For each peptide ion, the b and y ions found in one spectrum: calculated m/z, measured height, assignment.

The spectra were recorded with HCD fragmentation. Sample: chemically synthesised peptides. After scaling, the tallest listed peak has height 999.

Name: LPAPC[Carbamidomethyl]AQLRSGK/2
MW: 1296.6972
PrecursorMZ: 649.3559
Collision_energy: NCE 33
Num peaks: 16
147.113 70 y1
211.144 290 b2
282.181 160 b3
291.166 20 y3
447.267 30 y4
460.243 50 y8++
508.769 999 y9++
544.287 160 y10++
560.352 30 y5
592.814 320 y11++
688.410 60 y6
759.447 110 y7
919.478 110 y8
1016.531 509 y9
1087.568 230 y10
1184.620 40 y11

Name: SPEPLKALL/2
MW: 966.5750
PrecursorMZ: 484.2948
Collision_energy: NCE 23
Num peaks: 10
132.102 659 y1
185.092 400 b2
245.186 140 y2
314.135 529 b3
418.747 230 b8++
440.779 500 y8++
654.455 999 y6
723.404 270 b7
783.497 250 y7
836.488 509 b8

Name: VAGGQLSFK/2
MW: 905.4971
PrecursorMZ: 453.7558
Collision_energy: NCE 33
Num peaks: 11
147.113 150 y1
171.113 310 b2
228.134 40 b3
294.181 160 y2
381.213 350 y3
413.214 10 b5
494.297 180 y4
622.356 40 y5
679.377 110 y6
736.399 999 y7
807.436 829 y8

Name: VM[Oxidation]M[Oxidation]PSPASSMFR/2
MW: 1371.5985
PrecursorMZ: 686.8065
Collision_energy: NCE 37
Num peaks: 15
175.119 110 y1
247.111 719 b2
322.187 40 y2
394.146 70 b3
398.195 50 y7++
453.228 10 y3
490.237 20 y9++
540.260 30 y4
563.755 20 y10++
627.292 70 y5
698.329 40 y6
795.382 360 y7
882.414 110 y8
979.467 999 y9
1126.502 130 y10

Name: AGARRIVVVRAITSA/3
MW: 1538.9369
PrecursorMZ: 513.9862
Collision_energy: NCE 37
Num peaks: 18
129.066 103 b2
177.087 999 y2
256.656 689 b5++
278.135 103 y3
313.198 69 b6++
356.204 69 b4
362.732 69 b7++
412.267 310 b8++
461.801 138 b9++
539.851 69 b10++
575.370 69 b11++
592.877 69 y11++
682.436 69 b13++
717.425 517 y7
734.957 34 y14++
816.494 276 y8
915.562 172 y9
1028.646 138 y10

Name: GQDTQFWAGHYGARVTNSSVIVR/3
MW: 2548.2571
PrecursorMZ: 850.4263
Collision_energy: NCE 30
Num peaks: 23
175.119 65 y1
186.087 217 b2
301.114 109 b3
402.162 130 b4
530.221 65 b5
629.865 152 y12++
677.289 65 b6
711.397 174 y13++
779.926 152 y14++
808.437 565 y15++
843.955 803 y16++
863.368 43 b7
934.405 43 b8
936.995 999 y17++
945.438 22 b17++
974.563 43 y9
1010.529 956 y18++
1074.558 369 y19++
1125.082 174 y20++
1128.486 22 b10
1182.596 326 y21++
1246.625 22 y22++
1291.549 43 b11